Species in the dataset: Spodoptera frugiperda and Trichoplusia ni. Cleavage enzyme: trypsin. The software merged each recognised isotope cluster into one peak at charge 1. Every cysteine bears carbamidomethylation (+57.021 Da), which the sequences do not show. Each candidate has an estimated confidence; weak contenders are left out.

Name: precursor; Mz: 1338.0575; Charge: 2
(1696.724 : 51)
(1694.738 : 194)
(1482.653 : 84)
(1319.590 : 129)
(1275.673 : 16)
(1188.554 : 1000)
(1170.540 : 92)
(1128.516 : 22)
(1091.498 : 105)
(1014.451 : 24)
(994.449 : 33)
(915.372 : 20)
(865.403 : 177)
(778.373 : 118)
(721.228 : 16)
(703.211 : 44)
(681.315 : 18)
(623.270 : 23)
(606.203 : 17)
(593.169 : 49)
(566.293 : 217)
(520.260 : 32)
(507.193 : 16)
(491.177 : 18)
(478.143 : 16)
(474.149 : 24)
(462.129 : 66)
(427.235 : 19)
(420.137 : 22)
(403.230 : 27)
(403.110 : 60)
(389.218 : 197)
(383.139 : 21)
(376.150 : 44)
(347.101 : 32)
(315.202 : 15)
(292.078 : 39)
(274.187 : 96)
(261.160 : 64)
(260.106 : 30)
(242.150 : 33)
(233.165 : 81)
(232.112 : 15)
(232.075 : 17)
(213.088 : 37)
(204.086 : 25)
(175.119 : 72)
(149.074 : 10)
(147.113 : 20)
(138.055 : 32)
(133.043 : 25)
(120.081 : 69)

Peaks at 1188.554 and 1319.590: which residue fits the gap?
Difference 131.036, in line with methionine (M) (residue mass 131.040).

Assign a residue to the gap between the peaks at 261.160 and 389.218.
Subtraction gives 128.058, which matches the residue mass of glutamine (Q) (128.059).

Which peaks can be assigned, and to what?
175.119 [y1], 274.187 [y2], 403.230 [y3], 566.293 [y4], 681.315 [y5], 778.373 [y6], 865.403 [y7], 994.449 [y8], 1091.498 [y9], 1188.554 [y10], 1319.590 [y11], 1482.653 [y12], 1694.738 [y14], 261.160 [b2], 389.218 [b3], 520.260 [b4], 1170.540 [y10-H2O], 233.165 [a2], 213.088 [int DP], 232.075 [int CA], 232.112 [int QM-CO], 242.150 [int LQ], 260.106 [int QM], 292.078 [int MC], 347.101 [int CAD], 376.150 [int PDY], 420.137 [int QMC], 462.129 [int CADD], 478.143 [int MCAD], 491.177 [int QMCA], 507.193 [int PDYM], 623.270 [int PPESPD], 120.081 [imm F], 133.043 [imm C(cam)]

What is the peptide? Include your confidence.
* FLQMCADDPDYMPPESPDYEVR (confident)

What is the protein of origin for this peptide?
2-oxoglutarate dehydrogenase, mitochondrial (LOC118281649, A0A9R0F0T0, Spodoptera frugiperda), residues 810 to 831; number of other genes with the same peptide: 1.